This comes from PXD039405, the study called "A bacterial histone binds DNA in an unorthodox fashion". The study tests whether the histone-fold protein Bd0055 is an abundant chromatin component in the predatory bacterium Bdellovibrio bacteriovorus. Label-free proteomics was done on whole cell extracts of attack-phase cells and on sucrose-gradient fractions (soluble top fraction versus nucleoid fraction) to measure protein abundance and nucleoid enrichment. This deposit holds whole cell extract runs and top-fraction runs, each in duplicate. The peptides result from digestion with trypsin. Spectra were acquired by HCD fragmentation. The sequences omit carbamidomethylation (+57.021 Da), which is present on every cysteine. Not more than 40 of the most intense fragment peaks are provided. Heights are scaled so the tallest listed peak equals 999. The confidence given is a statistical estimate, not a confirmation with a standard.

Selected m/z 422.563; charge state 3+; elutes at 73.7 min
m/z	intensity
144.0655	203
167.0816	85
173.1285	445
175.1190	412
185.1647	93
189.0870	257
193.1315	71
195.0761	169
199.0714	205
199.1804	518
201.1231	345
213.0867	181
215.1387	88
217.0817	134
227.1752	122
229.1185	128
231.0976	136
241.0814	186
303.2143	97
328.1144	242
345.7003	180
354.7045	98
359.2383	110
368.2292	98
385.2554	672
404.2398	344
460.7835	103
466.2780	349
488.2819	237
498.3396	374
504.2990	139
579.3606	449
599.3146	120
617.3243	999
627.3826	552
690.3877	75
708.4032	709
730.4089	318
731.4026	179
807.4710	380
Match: EESLVEIYKR 0.99
Modifications: none
Elemental formula: C56H92N14O19
Monoisotopic mass: 1264.6663 Da
Bonds covered: 8 of 9
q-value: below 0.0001
Protein match: DNA-directed RNA polymerase subunit beta (rpoB, Q6MJ09)
Observed mass: 1264.667 Da
Peak annotations: 175.1190 = y1, 303.2143 = y2, 466.2780 = y3, 579.3606 = y4, 708.4032 = y5, 354.7045 = y5^2, 807.4710 = y6, 404.2398 = y6^2, 460.7835 = y7^2, 504.2990 = y8^2, 690.3877 = y5-H2O, 345.7003 = y5-H2O^2, 241.0814 = b2-H2O, 328.1144 = b3-H2O, 231.0976 = a2
Likely interfering peptide: LLEEALR/2 at m/z 422.25, with 227.1752 = b2, 359.2383 = y3, 488.2819 = y4, 617.3243 = y5, 730.4089 = y6